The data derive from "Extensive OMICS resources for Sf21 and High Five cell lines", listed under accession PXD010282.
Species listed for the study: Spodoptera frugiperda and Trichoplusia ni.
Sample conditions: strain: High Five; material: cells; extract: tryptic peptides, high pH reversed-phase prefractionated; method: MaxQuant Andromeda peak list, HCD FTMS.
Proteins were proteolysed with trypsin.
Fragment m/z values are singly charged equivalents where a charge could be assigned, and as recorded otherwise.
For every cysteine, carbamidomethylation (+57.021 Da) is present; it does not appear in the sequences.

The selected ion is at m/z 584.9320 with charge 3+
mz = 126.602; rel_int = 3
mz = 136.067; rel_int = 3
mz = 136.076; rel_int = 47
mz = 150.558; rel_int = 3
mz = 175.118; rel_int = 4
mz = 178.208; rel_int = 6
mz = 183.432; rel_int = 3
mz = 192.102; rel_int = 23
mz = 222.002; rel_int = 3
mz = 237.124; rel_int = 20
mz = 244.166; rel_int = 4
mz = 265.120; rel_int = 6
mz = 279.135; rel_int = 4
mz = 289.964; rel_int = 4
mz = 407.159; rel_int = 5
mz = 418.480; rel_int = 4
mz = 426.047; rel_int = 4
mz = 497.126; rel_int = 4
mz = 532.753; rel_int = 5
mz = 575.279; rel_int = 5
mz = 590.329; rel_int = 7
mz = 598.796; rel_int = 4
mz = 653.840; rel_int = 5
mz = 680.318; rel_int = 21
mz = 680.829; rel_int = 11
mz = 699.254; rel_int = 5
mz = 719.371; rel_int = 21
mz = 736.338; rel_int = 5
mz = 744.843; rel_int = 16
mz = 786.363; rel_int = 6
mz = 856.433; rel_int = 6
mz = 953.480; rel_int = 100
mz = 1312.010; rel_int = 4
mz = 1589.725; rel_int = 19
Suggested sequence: YTEYNEPHESLTNR
Match confidence: 99%
Other possibilities: n/a
Modified residues: none; Calculated mass: 1751.7751 Da; Backbone bonds with an ion: 9 of 13; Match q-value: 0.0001; Residues the ladder does not order: N5-E6, S10-N13
Peak assignments:
136.076  immonium Y
175.118  y1
237.124  a2
265.120  b2
407.159  int. EYN
532.753  y9-H2O++
590.329  y5
598.796  y10++
680.318  y11++
719.371  y6
736.338  y12-NH3++
744.843  y12++
786.363  y13-H2O++
856.433  y7
953.480  y8
1589.725  y13